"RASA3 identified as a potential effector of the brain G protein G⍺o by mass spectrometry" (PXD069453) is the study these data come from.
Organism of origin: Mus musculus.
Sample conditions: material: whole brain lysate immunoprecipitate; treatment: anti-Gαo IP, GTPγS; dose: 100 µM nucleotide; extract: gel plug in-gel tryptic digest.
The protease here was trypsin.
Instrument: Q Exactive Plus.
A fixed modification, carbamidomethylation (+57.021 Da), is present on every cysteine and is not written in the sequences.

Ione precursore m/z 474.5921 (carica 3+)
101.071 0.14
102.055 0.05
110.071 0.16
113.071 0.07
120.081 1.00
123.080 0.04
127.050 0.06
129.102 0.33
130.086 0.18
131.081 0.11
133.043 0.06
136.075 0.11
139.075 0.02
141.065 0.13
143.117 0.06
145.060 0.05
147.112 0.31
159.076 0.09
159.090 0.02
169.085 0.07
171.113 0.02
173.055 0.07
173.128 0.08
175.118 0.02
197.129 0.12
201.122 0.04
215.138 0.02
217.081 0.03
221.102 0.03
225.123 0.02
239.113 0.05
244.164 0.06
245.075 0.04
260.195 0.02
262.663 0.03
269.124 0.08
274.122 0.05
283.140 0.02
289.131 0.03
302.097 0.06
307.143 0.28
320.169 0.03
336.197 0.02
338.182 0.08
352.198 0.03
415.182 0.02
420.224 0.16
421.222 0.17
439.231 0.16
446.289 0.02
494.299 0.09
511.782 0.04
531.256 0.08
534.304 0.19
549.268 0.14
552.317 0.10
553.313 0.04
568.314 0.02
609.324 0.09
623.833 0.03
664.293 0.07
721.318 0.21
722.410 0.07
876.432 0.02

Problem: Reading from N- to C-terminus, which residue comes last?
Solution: K, lysine.

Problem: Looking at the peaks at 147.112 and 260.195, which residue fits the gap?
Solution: That is a gap of 113.083, so it matches leucine or isoleucine (L/I) (residue mass 113.084).

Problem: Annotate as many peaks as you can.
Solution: 101.071 [imm. Q], 120.081 [imm. F], 129.102 [y1-H2O], 130.086 [y1-NH3], 131.081 [a2], 141.065 [b2-H2O], 147.112 [y1], 159.076 [b2], 260.195 [y2], 269.124 [b3-H2O], 439.231 [b5-H2O], 494.299 [y4], 511.782 [y9++], 568.314 [y10++], 609.324 [y5], 623.833 [y11-NH3++], 722.410 [y6]

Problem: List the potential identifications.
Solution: GTQLGDKLDSFIK [firm, 99%]
Probably mixed in: SLHTLFGDELCK [z=3] - 201.122 [b2], 307.143 [y2], 338.182 [b3], 420.224 [y3], 549.268 [y4], 552.317 [b5], 664.293 [y5], 721.318 [y6]